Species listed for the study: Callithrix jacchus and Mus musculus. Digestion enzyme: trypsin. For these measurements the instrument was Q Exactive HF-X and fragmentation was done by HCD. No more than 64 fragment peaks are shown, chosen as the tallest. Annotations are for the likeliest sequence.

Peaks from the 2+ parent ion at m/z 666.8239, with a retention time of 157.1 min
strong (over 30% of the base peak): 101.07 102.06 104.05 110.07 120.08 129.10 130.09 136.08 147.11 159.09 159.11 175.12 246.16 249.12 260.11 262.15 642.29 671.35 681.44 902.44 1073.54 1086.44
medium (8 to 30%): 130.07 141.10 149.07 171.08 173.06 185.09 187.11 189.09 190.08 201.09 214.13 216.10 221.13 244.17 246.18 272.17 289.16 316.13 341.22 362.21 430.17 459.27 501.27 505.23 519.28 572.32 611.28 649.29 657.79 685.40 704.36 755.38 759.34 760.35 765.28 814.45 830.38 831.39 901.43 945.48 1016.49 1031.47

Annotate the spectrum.
175.12 [y1 +R], 272.17 [y2 +P], 501.27 [y5 +TGA], 572.32 [y6 +A], 685.40 [y7 +L], 814.45 [y8 +E], 945.48 [y9 +M], 1073.54 [y10 +Q], 260.11 [b2 +MQ], 101.07 [imm Q], 102.06 [imm E], 104.05 [imm M]

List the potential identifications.
MQQMELATGAPR
Chance of being right: 99%

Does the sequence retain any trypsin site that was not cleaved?
The peptide contains none.

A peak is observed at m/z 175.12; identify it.
m/z 175.12 represents y1, namely the last residue (R), charge 1+.